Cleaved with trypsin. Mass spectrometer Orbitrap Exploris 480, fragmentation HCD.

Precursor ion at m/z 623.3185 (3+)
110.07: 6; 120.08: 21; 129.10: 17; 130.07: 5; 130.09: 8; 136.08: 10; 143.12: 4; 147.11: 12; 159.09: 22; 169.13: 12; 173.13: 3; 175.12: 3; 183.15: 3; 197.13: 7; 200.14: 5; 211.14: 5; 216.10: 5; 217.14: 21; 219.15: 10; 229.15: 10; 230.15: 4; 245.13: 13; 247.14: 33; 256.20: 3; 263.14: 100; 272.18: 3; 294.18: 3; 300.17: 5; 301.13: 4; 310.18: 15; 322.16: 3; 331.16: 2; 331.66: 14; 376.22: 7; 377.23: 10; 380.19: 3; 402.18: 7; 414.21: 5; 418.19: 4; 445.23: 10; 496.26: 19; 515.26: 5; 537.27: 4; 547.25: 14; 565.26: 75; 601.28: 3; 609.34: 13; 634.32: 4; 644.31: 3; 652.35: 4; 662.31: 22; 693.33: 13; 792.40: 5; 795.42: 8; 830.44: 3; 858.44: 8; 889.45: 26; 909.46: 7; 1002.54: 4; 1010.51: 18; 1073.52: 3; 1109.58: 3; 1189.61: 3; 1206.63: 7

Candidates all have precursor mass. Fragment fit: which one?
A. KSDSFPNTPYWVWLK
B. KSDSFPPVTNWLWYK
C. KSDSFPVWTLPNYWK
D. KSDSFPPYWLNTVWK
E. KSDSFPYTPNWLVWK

B fits best.

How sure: near certain
Marked peaks: y1 147.11, y2 310.18, y3 496.26, y4 609.34, y5 795.42, y6 909.46, y7 1010.51, y8 1109.58, y9 1206.63, y10^2 652.35, b3 331.16, b4 418.19, b5 565.26, b6 662.31, b6^2 331.66, b7^2 380.19, b8 858.44, b10 1073.52, b10^2 537.27, y1-H2O 129.10, y1-NH3 130.09, b5-H2O 547.25, b6-H2O 644.31, a6 634.32, a8 830.44, PV-CO internal 169.13, PV internal 197.13, TN internal 216.10, WL-CO internal 272.18, PPV internal 294.18, WL internal 300.17, NW internal 301.13, TNW internal 402.18, NWL internal 414.21, TNWL internal 515.26, immonium F 120.08, immonium Y 136.08, immonium W 159.09